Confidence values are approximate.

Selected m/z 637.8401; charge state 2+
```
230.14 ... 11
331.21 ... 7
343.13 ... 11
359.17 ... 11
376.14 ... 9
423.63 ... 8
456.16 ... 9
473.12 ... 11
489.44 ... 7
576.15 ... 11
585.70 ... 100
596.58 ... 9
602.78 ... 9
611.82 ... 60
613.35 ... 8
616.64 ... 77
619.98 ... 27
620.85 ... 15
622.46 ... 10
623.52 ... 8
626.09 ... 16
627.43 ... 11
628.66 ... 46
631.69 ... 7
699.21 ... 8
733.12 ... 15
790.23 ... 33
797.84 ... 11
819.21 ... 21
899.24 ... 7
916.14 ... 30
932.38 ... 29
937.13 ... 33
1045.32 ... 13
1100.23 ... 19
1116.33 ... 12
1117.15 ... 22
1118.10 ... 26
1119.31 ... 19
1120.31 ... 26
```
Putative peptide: [+229.1629]-EGGFLGFYR [confident]
Modifications: a TMT 6/10/11-plex tag on the N-terminus; Precursor error: -0.1 ppm; Matched intensity: 29%; Cleavages seen: 7 of 8; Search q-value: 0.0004; From protein: Solute carrier family 25 member 16 (Slc25a16, Q8C0K5); Position in protein: 182-190
Fragment assignments:
- y8, 916.14
- b1 +[+229.1629]-E, 359.17
- b3 +GG, 473.12
- b4 +F, 619.98
- b5 +L, 733.12
- b6 +G, 790.23
- b7 +F, 937.13
- b8 +Y, 1100.23
- y8-NH3, 899.24
- a1, 331.21
- prec-H2O++, 628.66

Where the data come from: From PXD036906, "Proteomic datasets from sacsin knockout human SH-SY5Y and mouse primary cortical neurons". Biological source: Mus musculus. Proteins were cut into peptides with trypsin. Precursors were fragmented using CID. Fragment tolerance: 0.5 m/z.